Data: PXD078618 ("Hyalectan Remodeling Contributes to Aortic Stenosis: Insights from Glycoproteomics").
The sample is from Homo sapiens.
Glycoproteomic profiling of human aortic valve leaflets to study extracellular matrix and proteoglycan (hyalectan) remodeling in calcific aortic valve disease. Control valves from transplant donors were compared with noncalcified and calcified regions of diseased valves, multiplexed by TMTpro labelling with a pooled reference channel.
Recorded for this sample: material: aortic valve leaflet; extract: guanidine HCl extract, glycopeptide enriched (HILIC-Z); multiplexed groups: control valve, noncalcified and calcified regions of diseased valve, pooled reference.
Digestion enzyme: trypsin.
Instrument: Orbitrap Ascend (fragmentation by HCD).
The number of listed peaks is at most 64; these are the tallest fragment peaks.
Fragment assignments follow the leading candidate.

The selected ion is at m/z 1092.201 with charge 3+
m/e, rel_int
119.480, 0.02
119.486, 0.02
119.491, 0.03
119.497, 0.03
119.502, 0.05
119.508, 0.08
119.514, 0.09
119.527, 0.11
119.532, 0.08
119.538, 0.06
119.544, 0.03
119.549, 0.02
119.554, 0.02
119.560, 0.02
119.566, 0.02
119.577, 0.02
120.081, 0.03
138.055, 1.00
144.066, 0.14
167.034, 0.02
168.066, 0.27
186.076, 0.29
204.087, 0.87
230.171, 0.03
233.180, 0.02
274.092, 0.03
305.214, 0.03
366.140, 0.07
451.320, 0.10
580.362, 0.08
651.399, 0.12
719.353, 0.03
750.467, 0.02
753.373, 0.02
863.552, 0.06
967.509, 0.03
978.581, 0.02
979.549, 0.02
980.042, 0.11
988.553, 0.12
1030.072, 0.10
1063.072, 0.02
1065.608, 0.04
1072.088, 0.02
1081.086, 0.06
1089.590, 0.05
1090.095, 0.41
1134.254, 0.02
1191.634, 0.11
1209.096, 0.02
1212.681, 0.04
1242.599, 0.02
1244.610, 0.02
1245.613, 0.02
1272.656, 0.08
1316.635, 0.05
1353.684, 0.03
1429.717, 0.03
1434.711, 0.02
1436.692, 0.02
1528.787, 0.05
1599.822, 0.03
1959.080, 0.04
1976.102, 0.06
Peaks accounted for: 120.081 -> imm F, 138.055 -> HexNAc fragment oxonium, 144.066 -> HexNAc fragment oxonium, 168.066 -> HexNAc-2H2O oxonium, 186.076 -> HexNAc-H2O oxonium, 204.087 -> HexNAc oxonium, 305.214 -> tag ion, 366.140 -> HexHexNAc oxonium, 451.320 -> y1, 580.362 -> y2, 651.399 -> y3, 750.467 -> y4, 863.552 -> y5, 978.581 -> y6, 988.553 -> Y0^2, 1065.608 -> y7, 1090.095 -> Y1^2, 1191.634 -> Y2^2, 1212.681 -> y8, 1272.656 -> Y3^2, 1353.684 -> Y4^2, 1434.711 -> Y5^2, 1976.102 -> Y0
Peptide call: [+304.2071]-N[+1298.4760]MTLFSDLVAEK[+304.2071] (90%)
Share of listed intensity explained: 72%; Source protein: Collagen alpha-2(VI) chain (COL6A2, P12110); Residues: 785-796; Taxon: Homo sapiens; Precursor neutral mass: 3273.581 Da; Order not fixed by the main ion series: N1-L4